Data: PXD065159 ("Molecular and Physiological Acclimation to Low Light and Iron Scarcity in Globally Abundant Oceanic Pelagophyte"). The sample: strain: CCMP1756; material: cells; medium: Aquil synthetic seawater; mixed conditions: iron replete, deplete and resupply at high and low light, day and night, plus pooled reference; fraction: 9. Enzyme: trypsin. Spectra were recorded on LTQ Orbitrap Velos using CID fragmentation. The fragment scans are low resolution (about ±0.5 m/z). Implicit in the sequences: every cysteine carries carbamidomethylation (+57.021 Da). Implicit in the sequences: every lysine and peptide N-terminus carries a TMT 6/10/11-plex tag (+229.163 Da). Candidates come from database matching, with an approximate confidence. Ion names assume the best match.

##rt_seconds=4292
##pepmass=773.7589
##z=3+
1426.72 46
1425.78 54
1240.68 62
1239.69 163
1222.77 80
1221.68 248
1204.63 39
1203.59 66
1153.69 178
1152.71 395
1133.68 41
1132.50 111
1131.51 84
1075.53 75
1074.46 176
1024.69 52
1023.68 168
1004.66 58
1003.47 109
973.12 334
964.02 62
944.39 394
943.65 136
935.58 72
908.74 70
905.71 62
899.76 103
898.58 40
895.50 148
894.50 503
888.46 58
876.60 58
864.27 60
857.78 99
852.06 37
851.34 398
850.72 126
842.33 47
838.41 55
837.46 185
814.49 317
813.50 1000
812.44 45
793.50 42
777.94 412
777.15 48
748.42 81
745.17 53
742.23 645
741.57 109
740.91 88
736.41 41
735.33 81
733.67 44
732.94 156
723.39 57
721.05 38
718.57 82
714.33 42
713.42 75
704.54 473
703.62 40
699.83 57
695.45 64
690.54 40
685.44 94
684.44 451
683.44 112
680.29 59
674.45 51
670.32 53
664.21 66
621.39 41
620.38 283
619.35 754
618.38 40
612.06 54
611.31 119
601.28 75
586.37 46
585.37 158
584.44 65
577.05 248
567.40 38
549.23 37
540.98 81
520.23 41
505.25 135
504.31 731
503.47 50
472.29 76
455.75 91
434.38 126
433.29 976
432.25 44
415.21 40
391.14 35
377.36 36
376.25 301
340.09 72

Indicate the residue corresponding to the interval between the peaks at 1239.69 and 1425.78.
Gap: 186.09 | Match: tryptophan (W) | Residue mass: 186.08

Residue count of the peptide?
17 residues.

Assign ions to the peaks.
376.25 is y1, 377.36 is y1 isotope, 433.29 is y2, 434.38 is y2 isotope, 455.75 is b6++, 472.29 is b2, 504.31 is y3, 505.25 is y3 isotope, 540.98 is y8++, 567.40 is b3-H2O, 577.05 is b8++, 584.44 is y9++, 585.37 is b3, 586.37 is b3 isotope, 611.31 is b9-H2O++, 619.35 is y4, 684.44 is b4, 685.44 is b4 isotope, 704.54 is b10-H2O++, 713.42 is b10++, 732.94 is b11-H2O++, 742.23 is b11++, 748.42 is y5-H2O, 813.50 is b5, 814.49 is b5 isotope, 837.46 is y6, 838.41 is y6 isotope, 851.34 is b13++, 894.50 is y7, 895.50 is y7 isotope, 944.39 is b15++, 1023.68 is b7, 1024.69 is b7 isotope, 1152.71 is b8, 1153.69 is b8 isotope, 1221.68 is b9-H2O, 1222.77 is b9-H2O isotope, 1239.69 is b9, 1240.68 is b9 isotope, 1425.78 is b10, 1426.72 is b10 isotope

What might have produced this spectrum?
EIIVEPLESWGAFDAGK
P(correct): 0.99